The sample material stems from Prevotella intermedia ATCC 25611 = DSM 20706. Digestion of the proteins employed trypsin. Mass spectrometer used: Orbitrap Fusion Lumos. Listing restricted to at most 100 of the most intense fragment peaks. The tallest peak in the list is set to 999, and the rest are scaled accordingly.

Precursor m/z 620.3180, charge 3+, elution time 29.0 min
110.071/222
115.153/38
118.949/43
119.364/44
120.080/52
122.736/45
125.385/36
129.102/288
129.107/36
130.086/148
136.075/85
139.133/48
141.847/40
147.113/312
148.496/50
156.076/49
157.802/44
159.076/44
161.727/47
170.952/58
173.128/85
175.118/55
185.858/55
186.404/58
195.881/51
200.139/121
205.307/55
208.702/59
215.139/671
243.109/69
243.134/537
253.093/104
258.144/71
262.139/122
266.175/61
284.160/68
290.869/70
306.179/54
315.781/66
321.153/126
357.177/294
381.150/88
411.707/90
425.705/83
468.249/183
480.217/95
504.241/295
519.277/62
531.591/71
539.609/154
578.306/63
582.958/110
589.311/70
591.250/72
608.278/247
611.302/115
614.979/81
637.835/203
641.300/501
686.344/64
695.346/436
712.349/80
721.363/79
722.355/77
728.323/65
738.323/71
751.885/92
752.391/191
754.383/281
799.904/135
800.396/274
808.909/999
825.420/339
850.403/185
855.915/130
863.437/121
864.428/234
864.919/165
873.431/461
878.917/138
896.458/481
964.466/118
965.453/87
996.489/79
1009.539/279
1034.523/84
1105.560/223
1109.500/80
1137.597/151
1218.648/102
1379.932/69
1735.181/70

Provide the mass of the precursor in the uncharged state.
A neutral mass of 1857.932 Da follows from (m/z − 1.00728) × 3.

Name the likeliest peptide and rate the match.
LENIDHQIAALHNQDK
Confidence in the match: firm, 99%

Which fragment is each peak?
| m/z | ion |
|---|---|
| 147.11 | y1 |
| 262.14 | y2 |
| 504.24 | y4 |
| 641.30 | y5 |
| 321.15 | y5++ |
| 754.38 | y6 |
| 825.42 | y7 |
| 896.46 | y8 |
| 1009.54 | y9 |
| 1137.60 | y10 |
| 637.84 | y11++ |
| 695.35 | y12++ |
| 751.89 | y13++ |
| 808.91 | y14++ |
| 539.61 | y14+++ |
| 873.43 | y15++ |
| 243.13 | b2 |
| 357.18 | b3 |
| 850.40 | b7 |
| 425.71 | b7++ |
| 1034.52 | b9 |
| 1105.56 | b10 |
| 1218.65 | b11 |
| 129.10 | y1-H2O |
| 130.09 | y1-NH3 |
| 686.34 | y12-H2O++ |
| 799.90 | y14-H2O++ |
| 800.40 | y14-NH3++ |
| 864.43 | y15-H2O++ |
| 864.92 | y15-NH3++ |
| 215.14 | a2 |
| 243.11 | int NQ |
| 253.09 | int DH |
| 381.15 | int DHQ |
| 480.22 | int NIDH |
| 110.07 | imm. H |